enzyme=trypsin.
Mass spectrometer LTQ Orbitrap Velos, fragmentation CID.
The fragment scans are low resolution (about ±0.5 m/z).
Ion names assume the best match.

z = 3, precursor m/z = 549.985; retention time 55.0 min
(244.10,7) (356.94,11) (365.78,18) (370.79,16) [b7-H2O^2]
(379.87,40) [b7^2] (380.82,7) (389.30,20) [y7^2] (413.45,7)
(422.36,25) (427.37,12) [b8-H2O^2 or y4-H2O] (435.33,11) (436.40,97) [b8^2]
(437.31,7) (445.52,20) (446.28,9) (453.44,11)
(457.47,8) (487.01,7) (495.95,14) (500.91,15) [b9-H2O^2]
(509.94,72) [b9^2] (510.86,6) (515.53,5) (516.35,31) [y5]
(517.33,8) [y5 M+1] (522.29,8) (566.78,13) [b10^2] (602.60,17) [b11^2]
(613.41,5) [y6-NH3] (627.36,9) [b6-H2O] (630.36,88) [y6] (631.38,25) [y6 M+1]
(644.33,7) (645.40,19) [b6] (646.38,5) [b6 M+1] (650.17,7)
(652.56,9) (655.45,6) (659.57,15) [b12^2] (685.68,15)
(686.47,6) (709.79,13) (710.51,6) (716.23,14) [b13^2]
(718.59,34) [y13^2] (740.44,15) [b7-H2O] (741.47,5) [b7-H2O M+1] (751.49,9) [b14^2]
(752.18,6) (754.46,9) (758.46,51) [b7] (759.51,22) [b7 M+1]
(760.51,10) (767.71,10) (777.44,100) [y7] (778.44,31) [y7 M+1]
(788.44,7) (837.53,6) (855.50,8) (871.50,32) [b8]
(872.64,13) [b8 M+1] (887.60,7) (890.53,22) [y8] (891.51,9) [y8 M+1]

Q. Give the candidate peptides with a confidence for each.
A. IVHHGTILFNANLAK (confidence 0.99)

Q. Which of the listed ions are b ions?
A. b6, b7, b8, b9, b10, b11, b12, b13 and b14.

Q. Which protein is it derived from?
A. lipoate--protein ligase (FEF30_01705, A0ABD4SXF0, Mesomycoplasma hyopneumoniae), residues 144 to 158.